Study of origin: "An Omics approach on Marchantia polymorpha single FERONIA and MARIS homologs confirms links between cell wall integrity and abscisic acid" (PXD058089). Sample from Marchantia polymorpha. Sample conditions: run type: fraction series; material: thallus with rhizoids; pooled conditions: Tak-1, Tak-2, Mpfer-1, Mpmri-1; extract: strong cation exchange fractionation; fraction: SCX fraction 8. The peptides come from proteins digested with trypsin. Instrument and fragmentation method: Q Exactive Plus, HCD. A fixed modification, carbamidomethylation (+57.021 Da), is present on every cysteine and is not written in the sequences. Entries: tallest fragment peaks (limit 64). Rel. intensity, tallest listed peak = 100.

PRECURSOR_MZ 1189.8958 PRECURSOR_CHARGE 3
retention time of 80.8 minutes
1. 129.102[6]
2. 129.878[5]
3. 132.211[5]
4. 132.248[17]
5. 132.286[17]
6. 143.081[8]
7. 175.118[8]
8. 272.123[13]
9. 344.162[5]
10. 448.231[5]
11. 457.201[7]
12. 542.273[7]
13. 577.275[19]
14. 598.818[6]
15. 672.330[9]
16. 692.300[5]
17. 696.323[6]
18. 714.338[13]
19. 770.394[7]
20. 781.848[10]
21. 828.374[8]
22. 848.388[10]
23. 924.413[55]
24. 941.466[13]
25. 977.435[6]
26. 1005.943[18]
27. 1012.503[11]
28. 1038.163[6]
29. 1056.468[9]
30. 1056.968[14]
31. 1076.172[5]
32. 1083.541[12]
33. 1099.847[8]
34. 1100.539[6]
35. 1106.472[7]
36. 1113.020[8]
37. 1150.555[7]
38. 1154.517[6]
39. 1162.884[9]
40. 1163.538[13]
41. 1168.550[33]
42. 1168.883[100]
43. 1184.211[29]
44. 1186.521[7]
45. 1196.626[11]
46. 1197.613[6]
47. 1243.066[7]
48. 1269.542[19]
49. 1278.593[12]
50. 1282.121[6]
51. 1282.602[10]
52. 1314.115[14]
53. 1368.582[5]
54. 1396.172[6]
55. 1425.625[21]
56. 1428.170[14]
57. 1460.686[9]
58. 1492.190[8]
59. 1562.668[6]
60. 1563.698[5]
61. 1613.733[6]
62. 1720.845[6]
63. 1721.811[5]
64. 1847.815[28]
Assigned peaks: 175.118 is y1 +R, 448.231 is y3 +IC, 577.275 is y4 +E, 692.300 is y5 +D, 848.388 is y7 +GV, 977.435 is y8 +E, 1106.472 is y9 +E, 1269.542 is y10 +Y, 1425.625 is y12 +GV, 1562.668 is y13 +H, 781.848 is y13++, 1847.815 is y16 +PST, 924.413 is y16++, 1005.943 is y17++ +Y, 1056.468 is y18++ +T, 1113.020 is y19++ +I, 1186.521 is y20++ +M(ox), 1243.066 is y21++ +L, 1278.593 is y22++ +A, 1314.115 is y23++ +A, 1492.190 is y26++ +ENL, 143.081 is b2 +AA, 272.123 is b3 +E, 457.201 is b5 +AN, 714.338 is b7 +KE, 828.374 is b8 +N, 941.466 is b9 +L, 1012.503 is b10 +A, 1083.541 is b11 +A, 542.273 is b11++, 1196.626 is b12 +L, 598.818 is b12++, 672.330 is b13++ +M(ox), 1720.845 is b16 +ITY, 1100.539 is b21++, 696.323 is b7-H2O, 770.394 is b15-H2O++, 1184.211 is precursor-NH3+++, 1056.968 is y18++ iso1
Rank 1: AAEANKENLAALM(ox)ITYPSTHGVYEEGVDEICR
Estimated probability: 0.99
Other candidates: none in contention
Modifications: oxidation on M13
Chemical formula: C152H239N41O54S2
Monoisotopic mass: 3566.6657 Da
Precursor mass error: -0.0 ppm
Share of listed intensity explained: 60%
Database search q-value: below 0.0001
Source protein: Glycine cleavage system P protein (AXG93_1062s1130, A0A176W5Y8)
Residues: 710-741
Observed mass: 3566.666 Da
Order taken from the database: A4-N5, P17-T19, G26-V27, I30-C31